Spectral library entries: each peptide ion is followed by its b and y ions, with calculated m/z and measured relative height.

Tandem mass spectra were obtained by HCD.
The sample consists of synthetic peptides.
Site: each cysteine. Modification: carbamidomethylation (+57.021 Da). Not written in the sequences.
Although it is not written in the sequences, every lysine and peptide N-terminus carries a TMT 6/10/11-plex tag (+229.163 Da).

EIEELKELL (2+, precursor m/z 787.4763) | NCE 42
1. 132.102:1 = y1+
2. 359.213:100 = b1+
3. 472.297:31 = b2+
4. 487.310:7 = y6++
5. 600.866:19 = b6++
6. 601.339:47 = b3+
7. 665.387:28 = b7++
8. 721.929:5 = b8++
9. 730.382:66 = b4+
10. 731.486:13 = y4+
11. 843.466:28 = b5+
12. 844.570:6 = y5+
13. 973.613:7 = y6+
14. 1102.656:8 = y7+
15. 1215.740:5 = y8+

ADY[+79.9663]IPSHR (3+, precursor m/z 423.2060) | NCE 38
1. 175.119:36 = y1+
2. 248.635:9 = y4++
3. 301.207:6 = b1+
4. 312.178:8 = y2+
5. 399.210:24 = y3+
6. 416.234:100 = b2+
7. 496.263:54 = y4+
8. 609.347:4 = y5+
9. 659.264:39 = b3+
10. 772.348:2 = b4+

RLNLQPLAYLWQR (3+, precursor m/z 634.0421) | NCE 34
1. 175.119:18 = y1+
2. 193.639:2 = b1++
3. 303.178:4 = y2+
4. 307.203:8 = b3++
5. 363.745:9 = b4++
6. 383.206:1 = y5++
7. 386.271:1 = b1+
8. 427.774:100 = b5++
9. 476.301:24 = b6++
10. 489.257:10 = y3+
11. 523.793:15 = y8++
12. 532.843:32 = b7++
13. 568.361:31 = b8++
14. 602.341:11 = y4+
15. 649.893:31 = b9++
16. 706.435:22 = b10++
17. 726.482:5 = b4+
18. 765.404:15 = y5+
19. 799.474:4 = b11++
20. 836.441:23 = y6+
21. 854.541:12 = b5+
22. 863.504:4 = b12++
23. 949.525:6 = y7+
24. 1046.578:29 = y8+
25. 1135.715:1 = b8+
26. 1174.637:1 = y9+

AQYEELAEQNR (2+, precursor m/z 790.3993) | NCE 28
1. 175.119:56 = y1+
2. 301.207:100 = b1+
3. 417.220:71 = y3+
4. 429.266:49 = b2+
5. 592.329:29 = b3+
6. 617.300:33 = y5+
7. 721.372:52 = b4+
8. 730.384:53 = y6+
9. 850.414:74 = b5+
10. 859.427:40 = y7+
11. 963.498:37 = b6+
12. 988.469:23 = y8+
13. 1034.536:43 = b7+
14. 1151.533:39 = y9+
15. 1163.578:74 = b8+
16. 1279.591:61 = y10+
17. 1291.637:16 = b9+
18. 1405.680:32 = b10+

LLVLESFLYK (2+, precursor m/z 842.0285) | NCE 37
1. 343.254:85 = b1+
2. 376.276:49 = y1+
3. 456.338:100 = b2+
4. 539.339:48 = y2+
5. 555.407:83 = b3+
6. 652.423:26 = y3+
7. 668.491:37 = b4+
8. 797.533:38 = b5+
9. 799.492:17 = y4+
10. 884.565:26 = b6+
11. 886.524:34 = y5+
12. 1015.566:29 = y6+
13. 1031.634:15 = b7+
14. 1128.650:37 = y7+
15. 1144.718:18 = b8+
16. 1227.719:20 = y8+
17. 1307.781:6 = b9+
18. 1340.803:18 = y9+

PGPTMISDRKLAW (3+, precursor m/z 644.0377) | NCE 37
1. 205.097:13 = y1+
2. 384.244:13 = b2+
3. 451.792:40 = y5++
4. 582.345:100 = b4+
5. 713.385:27 = b5+
6. 746.476:7 = y4+
7. 773.934:13 = y11++
8. 802.445:13 = y12++
9. 902.577:7 = y5+
10. 1028.528:13 = b8+

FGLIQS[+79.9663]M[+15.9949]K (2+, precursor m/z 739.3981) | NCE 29
1. 376.276:69 = y1+
2. 377.239:67 = b1+
3. 434.260:34 = b2+
4. 523.311:63 = y2+
5. 547.344:92 = b3+
6. 660.428:100 = b4+
7. 788.487:53 = b5+
8. 931.452:11 = y5+
9. 1101.558:12 = y7+

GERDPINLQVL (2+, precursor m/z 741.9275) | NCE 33
1. 132.102:3 = y1+
2. 231.170:5 = y2+
3. 359.229:1 = y3+
4. 416.234:2 = b2+
5. 449.253:3 = b6++
6. 506.275:18 = b7++
7. 562.817:16 = b8++
8. 572.335:3 = b3+
9. 626.846:100 = b9++
10. 676.380:29 = b10++
11. 687.362:14 = b4+
12. 796.493:2 = y7+
13. 897.499:2 = b6+
14. 1011.542:4 = b7+
15. 1124.626:4 = b8+
16. 1252.685:4 = b9+

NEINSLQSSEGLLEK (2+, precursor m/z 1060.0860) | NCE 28
1. 344.213:25 = b1+
2. 376.276:100 = y1+
3. 473.256:65 = b2+
4. 505.318:50 = y2+
5. 586.340:60 = b3+
6. 618.402:40 = y3+
7. 700.383:40 = b4+
8. 731.486:10 = y4+
9. 787.415:30 = b5+
10. 788.508:65 = y5+
11. 900.499:45 = b6+
12. 917.551:15 = y6+
13. 1004.583:25 = y7+
14. 1028.557:75 = b7+
15. 1091.615:60 = y8+
16. 1115.589:10 = b8+
17. 1219.673:35 = y9+
18. 1331.664:15 = b10+
19. 1332.757:15 = y10+
20. 1501.770:5 = b12+
21. 1533.832:15 = y12+
22. 1743.896:10 = b14+

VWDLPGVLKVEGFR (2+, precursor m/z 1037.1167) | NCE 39
1. 175.119:9 = y1+
2. 329.239:46 = b1+
3. 379.209:16 = y3+
4. 508.251:3 = y4+
5. 515.318:11 = b2+
6. 607.320:4 = y5+
7. 630.345:100 = b3+
8. 665.906:12 = y10++
9. 722.448:14 = y11++
10. 733.960:3 = b9++
11. 743.429:18 = b4+
12. 783.495:2 = b10++
13. 840.482:2 = b5+
14. 848.016:2 = b11++
15. 873.001:2 = y13++
16. 897.503:3 = b6+
17. 950.061:2 = b13++
18. 964.578:2 = y6+
19. 996.572:3 = b7+
20. 1077.662:3 = y7+
21. 1109.656:1 = b8+
22. 1176.730:1 = y8+
23. 1233.752:3 = y9+
24. 1330.804:23 = y10+
25. 1443.889:18 = y11+
26. 1558.915:3 = y12+
27. 1744.995:4 = y13+

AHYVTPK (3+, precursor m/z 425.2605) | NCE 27
1. 219.637:6 = b2++
2. 237.168:37 = y2++
3. 287.692:11 = y3++
4. 301.168:63 = b3++
5. 301.207:4 = b1+
6. 350.703:36 = b4++
7. 376.276:24 = y1+
8. 401.226:20 = b5++
9. 438.266:62 = b2+
10. 473.328:100 = y2+
11. 574.376:37 = y3+
12. 601.330:33 = b3+
13. 673.445:6 = y4+
14. 700.398:10 = b4+
15. 801.446:4 = b5+

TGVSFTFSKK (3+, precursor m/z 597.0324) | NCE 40
1. 331.218:59 = b1+
2. 367.270:12 = y2++
3. 376.276:100 = y1+
4. 388.239:77 = b2+
5. 410.786:23 = y3++
6. 484.321:26 = y4++
7. 487.308:78 = b3+
8. 534.845:28 = y5++
9. 574.340:75 = b4+
10. 608.379:25 = y6++
11. 651.895:61 = y7++
12. 701.429:13 = y8++
13. 707.411:15 = b9++
14. 721.408:41 = b5+
15. 729.940:47 = y9++
16. 733.534:17 = y2+
17. 820.566:35 = y3+
18. 822.456:36 = b6+
19. 967.634:29 = y4+
20. 969.524:17 = b7+
21. 1056.556:15 = b8+
22. 1068.682:25 = y5+
23. 1215.750:12 = y6+
24. 1302.782:34 = y7+
25. 1413.814:1 = b9+